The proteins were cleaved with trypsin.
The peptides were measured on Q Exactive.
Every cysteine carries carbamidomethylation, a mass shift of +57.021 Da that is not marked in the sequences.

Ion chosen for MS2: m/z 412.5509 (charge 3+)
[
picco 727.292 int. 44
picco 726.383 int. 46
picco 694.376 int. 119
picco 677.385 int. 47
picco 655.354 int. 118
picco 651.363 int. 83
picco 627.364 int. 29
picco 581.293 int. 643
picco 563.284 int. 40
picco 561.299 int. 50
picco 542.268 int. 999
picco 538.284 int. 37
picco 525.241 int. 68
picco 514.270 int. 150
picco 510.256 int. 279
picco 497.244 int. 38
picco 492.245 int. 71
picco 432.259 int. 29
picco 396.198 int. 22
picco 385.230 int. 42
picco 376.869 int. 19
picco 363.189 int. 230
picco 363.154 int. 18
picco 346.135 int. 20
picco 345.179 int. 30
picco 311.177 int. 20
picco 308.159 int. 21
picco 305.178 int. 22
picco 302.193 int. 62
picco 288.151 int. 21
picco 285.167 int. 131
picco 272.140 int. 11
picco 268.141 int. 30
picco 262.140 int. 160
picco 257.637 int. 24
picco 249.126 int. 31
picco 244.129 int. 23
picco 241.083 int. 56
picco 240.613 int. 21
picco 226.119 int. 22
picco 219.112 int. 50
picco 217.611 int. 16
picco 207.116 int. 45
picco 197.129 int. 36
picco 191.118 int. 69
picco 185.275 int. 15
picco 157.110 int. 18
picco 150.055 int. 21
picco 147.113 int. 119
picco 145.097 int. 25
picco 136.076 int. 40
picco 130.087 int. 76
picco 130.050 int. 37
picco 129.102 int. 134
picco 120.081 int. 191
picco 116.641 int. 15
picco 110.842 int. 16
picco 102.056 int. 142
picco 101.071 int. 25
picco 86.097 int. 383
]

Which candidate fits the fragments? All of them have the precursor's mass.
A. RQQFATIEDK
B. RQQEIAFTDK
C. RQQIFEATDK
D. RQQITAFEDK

Answer: B
Per candidate, the matched b and y ions number 4 for A, 11 for B, 5 for C and 5 for D.

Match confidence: 0.99
Fragment ions:
86.097  imm. L/I
101.071  imm. Q
102.056  imm. E
120.081  imm. F
129.102  y(1)-H2O
130.087  y(1)-NH3
147.113  y(1)
191.118  int. AF-CO
207.116  b(3)²⁺
219.112  int. AF
244.129  y(2)-H2O
249.126  int. FT
262.140  y(2)
268.141  b(2)-NH3
285.167  b(2)
345.179  y(3)-H2O
363.189  y(3)
385.230  a(3)
396.198  b(3)-NH3
492.245  y(4)-H2O
510.256  y(4)
514.270  a(4)
525.241  b(4)-NH3
542.268  b(4)
563.284  y(5)-H2O
581.293  y(5)
655.354  b(5)
694.376  y(6)
726.383  b(6)